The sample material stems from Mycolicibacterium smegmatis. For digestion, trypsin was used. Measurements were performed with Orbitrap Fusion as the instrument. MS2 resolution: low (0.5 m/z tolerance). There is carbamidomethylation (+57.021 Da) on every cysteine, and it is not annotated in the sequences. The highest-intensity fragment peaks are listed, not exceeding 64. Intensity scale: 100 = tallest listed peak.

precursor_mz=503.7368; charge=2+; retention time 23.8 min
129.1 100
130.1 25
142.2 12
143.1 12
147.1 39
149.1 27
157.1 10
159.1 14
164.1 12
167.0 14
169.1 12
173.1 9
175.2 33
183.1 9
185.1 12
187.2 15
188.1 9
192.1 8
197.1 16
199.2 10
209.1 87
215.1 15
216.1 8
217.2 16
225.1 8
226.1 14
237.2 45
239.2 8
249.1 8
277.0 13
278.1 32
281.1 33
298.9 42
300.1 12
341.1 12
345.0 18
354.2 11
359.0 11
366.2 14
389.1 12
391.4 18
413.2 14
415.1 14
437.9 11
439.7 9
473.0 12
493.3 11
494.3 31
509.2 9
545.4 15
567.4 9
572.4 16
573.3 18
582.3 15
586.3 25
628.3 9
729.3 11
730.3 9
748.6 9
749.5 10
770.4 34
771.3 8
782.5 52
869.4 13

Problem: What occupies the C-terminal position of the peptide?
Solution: The residue is lysine (K).

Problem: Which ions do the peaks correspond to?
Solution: 147.1 y_1, 278.1 y_2, 494.3 y_4, 770.4 y_6, 869.4 y_7, 237.2 b_2, 729.3 b_6, 129.1 y_1-H2O, 366.2 b_3-H2O, 582.3 b_5-H2O, 209.1 a_2, 771.3 y_6 13C

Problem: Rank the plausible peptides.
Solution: HVFESEMK
Estimated confidence: very strong
Also possible: nothing close

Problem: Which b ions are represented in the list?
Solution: b2 and b6.

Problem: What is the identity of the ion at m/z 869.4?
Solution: m/z 869.4 represents y_7, namely the last 7 residues (VFESEMK), charge 1+.